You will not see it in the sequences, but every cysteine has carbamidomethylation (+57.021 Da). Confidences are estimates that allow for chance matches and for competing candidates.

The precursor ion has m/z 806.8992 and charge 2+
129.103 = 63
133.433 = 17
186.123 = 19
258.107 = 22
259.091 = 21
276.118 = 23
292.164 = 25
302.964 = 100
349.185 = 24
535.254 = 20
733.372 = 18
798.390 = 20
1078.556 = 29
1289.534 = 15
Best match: GKYKEETIEKMQE (0.90)
Modifications: none
Precursor mass error: +1.5 ppm
Share of listed intensity explained: 53%
Bonds covered: 5 of 12
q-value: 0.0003
Source protein: Large ribosomal subunit protein uL24 (RPL26, P61254)
Taxon: Homo sapiens
Measured neutral mass: 1611.784 Da
Order taken from the database: G1-K2, K4-E9, K10-M11
Peaks accounted for: b2 = 186.123, y2-H2O = 258.107, y2-NH3 = 259.091, y2 = 276.118, internal KY = 292.164, b3 = 349.185, y4 = 535.254, b12++ = 733.372, precursor-NH3++ = 798.390, b9 = 1078.556

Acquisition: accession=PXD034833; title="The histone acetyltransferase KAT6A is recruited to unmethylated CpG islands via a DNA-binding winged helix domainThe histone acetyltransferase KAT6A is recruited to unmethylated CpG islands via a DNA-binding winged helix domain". The sample is from Homo sapiens. Experimental condition: strain: HEK293; material: cells; extract: FLAG immunoprecipitation. The peptides come from proteins digested with trypsin. Fragmentation was carried out by HCD, with Q Exactive HF as the instrument.